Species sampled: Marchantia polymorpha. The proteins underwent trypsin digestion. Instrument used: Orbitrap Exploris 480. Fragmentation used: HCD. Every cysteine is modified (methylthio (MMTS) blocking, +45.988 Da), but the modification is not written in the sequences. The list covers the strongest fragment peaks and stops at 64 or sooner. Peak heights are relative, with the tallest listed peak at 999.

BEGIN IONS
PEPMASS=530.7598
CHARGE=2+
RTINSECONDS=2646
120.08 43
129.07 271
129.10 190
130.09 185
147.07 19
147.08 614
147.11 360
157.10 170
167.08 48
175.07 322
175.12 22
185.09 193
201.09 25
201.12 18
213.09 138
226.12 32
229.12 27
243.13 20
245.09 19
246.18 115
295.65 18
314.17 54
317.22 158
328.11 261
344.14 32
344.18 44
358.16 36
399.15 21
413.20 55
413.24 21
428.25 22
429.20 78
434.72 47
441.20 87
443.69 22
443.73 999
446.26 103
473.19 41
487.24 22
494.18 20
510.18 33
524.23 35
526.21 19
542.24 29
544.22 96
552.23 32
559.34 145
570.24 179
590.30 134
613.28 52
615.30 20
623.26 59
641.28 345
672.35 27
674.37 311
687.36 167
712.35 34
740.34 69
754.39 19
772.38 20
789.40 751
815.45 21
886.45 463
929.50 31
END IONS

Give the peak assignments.
147.11	y(1) +K
246.18	y(2) +V
317.22	y(3) +A
446.26	y(4) +E
559.34	y(5) +L
674.37	y(6) +D
789.40	y(7) +D
886.45	y(8) +P
443.73	y(8)^2
487.24	y(9)^2 +S
175.07	b(2) +SS
129.10	y(1)-H2O
130.09	y(1)-NH3
428.25	y(4)-H2O
434.72	y(8)-H2O^2
147.08	a(2)
157.10	int SP-CO
167.08	int SP-H2O
185.09	int SP
201.09	int EA
201.12	int DL-CO
213.09	int PD
229.12	int DL
243.13	int LE
314.17	int LEA
328.11	int PDD
344.14	int DDL
358.16	int DLE
413.24	int LEAV
429.20	int DLEA
441.20	int PDDL
473.19	int DDLE
570.24	int PDDLE
641.28	int PDDLEA

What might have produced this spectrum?
SSPDDLEAVK - 99%

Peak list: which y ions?
y1, y2, y3, y4, y5, y6, y7, y8 and y9.

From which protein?
2-isopropylmalate synthase (AXG93_1200s1730, A0A176WL07), residues 144 to 153.

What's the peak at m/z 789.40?
That's y(7) at m/z 789.40, in other words the last 7 residues (DDLEAVK), charge 1+.

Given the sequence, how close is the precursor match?
Error in ppm: -3.2 (calculated m/z 530.7615).